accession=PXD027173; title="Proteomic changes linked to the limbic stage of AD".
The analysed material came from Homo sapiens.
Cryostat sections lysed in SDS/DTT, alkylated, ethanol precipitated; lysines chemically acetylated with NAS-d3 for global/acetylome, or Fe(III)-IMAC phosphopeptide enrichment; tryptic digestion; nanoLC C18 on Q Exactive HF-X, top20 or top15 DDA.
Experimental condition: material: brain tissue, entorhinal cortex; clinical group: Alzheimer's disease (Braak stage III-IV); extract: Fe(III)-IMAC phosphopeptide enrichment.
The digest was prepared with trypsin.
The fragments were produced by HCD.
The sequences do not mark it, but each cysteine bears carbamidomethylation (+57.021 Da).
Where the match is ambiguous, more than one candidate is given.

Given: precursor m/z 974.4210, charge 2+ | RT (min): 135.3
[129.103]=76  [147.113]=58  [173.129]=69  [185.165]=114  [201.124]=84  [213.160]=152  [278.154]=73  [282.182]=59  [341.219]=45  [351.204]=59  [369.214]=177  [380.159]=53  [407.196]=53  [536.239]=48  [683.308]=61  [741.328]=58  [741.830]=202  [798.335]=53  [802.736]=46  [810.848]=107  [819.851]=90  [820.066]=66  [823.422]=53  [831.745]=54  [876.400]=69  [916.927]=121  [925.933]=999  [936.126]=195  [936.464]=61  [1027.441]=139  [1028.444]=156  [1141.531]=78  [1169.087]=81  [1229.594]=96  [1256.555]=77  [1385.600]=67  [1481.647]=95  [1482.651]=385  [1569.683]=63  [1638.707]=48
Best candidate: VLS(+79.97)SPEDLTQDFEEMK, probability 0.85; else VLSS(+79.97)PEDLTQDFEEMK, probability 0.15
Monoisotopic mass: 1946.8220 Da; Precursor error: +2.8 ppm; Explained intensity: 32%; Bonds covered: 10 of 15; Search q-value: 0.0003; From protein: Microtubule-associated protein 1A (MAP1A, P78559); Observed mass: 1946.827 Da; Specificity: one end was not made by the enzyme; Order not fixed by the main ion series: V1-L2, P5-L8, T9-Q10
Assigned peaks (first sequence): b4-H3PO4 at 369.214; y8 isotope at 1028.444; b2 at 213.160; y8 at 1027.441; a2 at 185.165; y12 at 1481.647; y1-H2O at 129.103; y2 at 278.154; y5 at 683.308; b3-H3PO4 at 282.182; y1 at 147.113; y12 2+ at 741.328; b3 at 380.159; y3 at 407.196; y6 at 798.335; b8-H3PO4 at 823.422; y4 at 536.239